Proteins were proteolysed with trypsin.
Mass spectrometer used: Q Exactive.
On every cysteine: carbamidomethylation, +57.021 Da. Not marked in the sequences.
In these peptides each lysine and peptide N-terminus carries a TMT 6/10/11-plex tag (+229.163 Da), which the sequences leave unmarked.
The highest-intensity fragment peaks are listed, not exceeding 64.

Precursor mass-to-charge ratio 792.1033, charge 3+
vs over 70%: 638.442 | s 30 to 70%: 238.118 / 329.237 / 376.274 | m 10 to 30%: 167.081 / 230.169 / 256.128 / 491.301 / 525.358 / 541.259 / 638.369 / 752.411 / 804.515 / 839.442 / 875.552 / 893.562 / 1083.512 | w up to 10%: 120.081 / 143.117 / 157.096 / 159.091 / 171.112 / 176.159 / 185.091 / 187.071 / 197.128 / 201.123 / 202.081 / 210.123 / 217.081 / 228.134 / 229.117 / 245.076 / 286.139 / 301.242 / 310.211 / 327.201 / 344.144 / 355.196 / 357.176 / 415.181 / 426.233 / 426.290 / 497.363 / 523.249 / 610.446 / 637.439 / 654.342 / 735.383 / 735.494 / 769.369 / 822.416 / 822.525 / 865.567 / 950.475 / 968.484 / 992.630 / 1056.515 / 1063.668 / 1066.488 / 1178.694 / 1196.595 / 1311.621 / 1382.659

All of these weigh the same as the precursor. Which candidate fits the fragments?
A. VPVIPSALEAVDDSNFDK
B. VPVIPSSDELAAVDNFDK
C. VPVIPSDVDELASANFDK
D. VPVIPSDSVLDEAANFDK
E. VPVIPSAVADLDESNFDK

E, namely VPVIPSAVADLDESNFDK. Matches among the b and y ions: 12 for A, 10 for B, 10 for C, 10 for D and 20 for E.

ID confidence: almost certain, 99%
Assigned peaks:
b4 638.442
y1 376.274
b1 329.237
int(PSA-H2O) 238.118
b3 525.358
cleaved tag 230.169
y2 491.301
b7 893.562
b7-H2O 875.552
y5 839.442
int(PS-H2O) 167.081
y3 638.369
y4 752.411
y7 1083.512
int(PSAVAD) 541.259
int(PSA) 256.128
b6-H2O 804.515
b8 992.630
y6 968.484
b6 822.525
int(PSAV) 355.196
a1 301.242
a4 610.446
int(PS) 185.091
int(DL) 229.117
int(DE) 245.076
b10 1178.694
int(VAD) 286.139
int(AV) 171.112
int(DL-CO) 201.123
int(PV) 197.128
y9 1311.621
b5 735.494
y6-H2O 950.475
y7-NH3 1066.488
b9 1063.668
int(PSAVA) 426.233
F immonium 120.081
a3 497.363
y10 1382.659
y8 1196.595
int(AV-CO) 143.117
int(DLD) 344.144
int(ADLD) 415.181
y4-NH3 735.383
int(AD) 187.071
int(PS-CO) 157.096
y5-NH3 822.416
a7 865.567
int(ES) 217.081
int(PVI) 310.211
int(AVAD) 357.176
b2 426.290
int(SN) 202.081